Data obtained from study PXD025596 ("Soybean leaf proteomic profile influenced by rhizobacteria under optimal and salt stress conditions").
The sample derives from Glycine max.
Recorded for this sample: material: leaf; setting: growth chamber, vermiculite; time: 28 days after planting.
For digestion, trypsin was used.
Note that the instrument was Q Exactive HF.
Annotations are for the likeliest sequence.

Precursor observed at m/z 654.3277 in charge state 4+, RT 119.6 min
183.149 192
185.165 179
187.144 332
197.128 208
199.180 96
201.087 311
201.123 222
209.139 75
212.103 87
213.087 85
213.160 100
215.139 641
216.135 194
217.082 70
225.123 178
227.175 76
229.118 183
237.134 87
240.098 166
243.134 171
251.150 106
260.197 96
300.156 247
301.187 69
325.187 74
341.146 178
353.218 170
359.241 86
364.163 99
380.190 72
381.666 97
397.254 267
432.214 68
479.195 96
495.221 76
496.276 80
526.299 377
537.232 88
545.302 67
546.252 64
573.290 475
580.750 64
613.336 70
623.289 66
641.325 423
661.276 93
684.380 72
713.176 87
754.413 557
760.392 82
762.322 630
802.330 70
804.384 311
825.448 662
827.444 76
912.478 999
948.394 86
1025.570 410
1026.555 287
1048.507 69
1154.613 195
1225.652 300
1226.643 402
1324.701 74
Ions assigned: 260.197 [y2]; 397.254 [y3]; 526.299 [y4]; 641.325 [y5]; 754.413 [y6]; 825.448 [y7]; 912.478 [y8]; 1025.570 [y9]; 1154.613 [y10]; 1225.652 [y11]; 613.336 [y11++]; 1324.701 [y12]; 216.135 [b2]; 432.214 [b4]; 546.252 [b5]; 661.276 [b6]; 948.394 [b9]; 802.330 [b8-NH3]; 300.156 [int. VAE]; 495.221 [int. LDEH]
Best candidate: SKDTNDGTEQTLVAELSALDEHLK [0.99]
Monoisotopic mass: 2613.2770 Da
Mass error: +1.8 ppm
Intensity explained: 42%
Bonds covered: 16 of 23
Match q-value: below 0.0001
Observed mass: 2613.282 Da